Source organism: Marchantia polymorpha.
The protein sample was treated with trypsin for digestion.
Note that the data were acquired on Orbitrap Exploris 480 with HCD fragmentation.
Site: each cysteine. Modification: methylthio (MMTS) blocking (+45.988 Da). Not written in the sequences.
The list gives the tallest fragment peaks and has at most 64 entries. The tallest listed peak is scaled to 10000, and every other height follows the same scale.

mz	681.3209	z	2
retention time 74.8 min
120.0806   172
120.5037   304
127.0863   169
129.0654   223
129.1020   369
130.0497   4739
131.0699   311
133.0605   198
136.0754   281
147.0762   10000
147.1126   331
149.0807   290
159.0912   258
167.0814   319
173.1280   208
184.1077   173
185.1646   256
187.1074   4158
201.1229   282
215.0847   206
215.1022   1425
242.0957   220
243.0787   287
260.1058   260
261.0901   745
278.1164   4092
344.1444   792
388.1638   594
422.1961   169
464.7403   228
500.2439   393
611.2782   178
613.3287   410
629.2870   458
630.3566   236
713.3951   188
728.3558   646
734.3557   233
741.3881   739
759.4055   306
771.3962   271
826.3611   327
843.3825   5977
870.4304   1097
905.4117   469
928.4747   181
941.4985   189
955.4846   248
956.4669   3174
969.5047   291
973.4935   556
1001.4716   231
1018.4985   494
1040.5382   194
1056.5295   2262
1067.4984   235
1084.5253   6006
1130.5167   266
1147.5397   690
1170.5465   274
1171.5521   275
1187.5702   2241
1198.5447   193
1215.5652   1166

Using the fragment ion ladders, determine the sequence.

The uncharged mass of the precursor at m/z 681.3209 (2+) is 1360.627 Da.

y series | from C-terminus | start H2O + H+ (19.018):
y1 147.0762: +128.0584 = Q
y2 278.1164: +131.0402 = M
y? 905.4117: +627.2953 = a stretch that the mass alone does not identify
y? 1018.4985: +113.0868 = L/I
y? 1147.5397: +129.0412 = E
From the last y ion to the whole peptide (MH+): 214.09 = a gap that fits D + V (order open)

In the b series, reading runs from the N-terminus and begins at a proton (1.007):
b2 215.1022: +214.0949 = a gap that fits D + V (order open)
b3 344.1444: +129.0422 = E
b5 613.3287: +269.1843 = a gap that fits L/I + R (order open)
b6 728.3558: +115.0271 = D
b7 843.3825: +115.0267 = D
b8 956.4669: +113.0844 = L/I
b9 1084.5253: +128.0584 = Q
b10 1215.5652: +131.0399 = M
Remaining mass between the last b ion and MH+ - H2O: 128.06 = Q

Across the two ladders, b 613.3287 to the complement of y 905.4117: 156.10 = R

These steps get as far as [214.0949]ELRDDLQMQ, leaving the gaps open. L is written for L/I.

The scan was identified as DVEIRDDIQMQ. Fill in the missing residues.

Gap 214.0949 -> DV (214.095)
The peptide's calculated mass is 1360.629 Da.

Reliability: 99%
Peak labels:
y1-H2O	129.07
y1-NH3	130.05
y1	147.08
a2	187.11
b2	215.10
y2-H2O	260.11
y2-NH3	261.09
y2	278.12
b3	344.14
y3-H2O	388.16
b7^2	422.20
IRDD internal	500.24
b5	613.33
b6	728.36
b7-NH3	826.36
b7	843.38
y7	905.41
a8	928.47
b8	956.47
y8-NH3	1001.47
y8	1018.50
a9	1056.53
b9-NH3	1067.50
b9	1084.53
y9-NH3	1130.52
y9	1147.54
a10	1187.57
b10-NH3	1198.54
b10	1215.57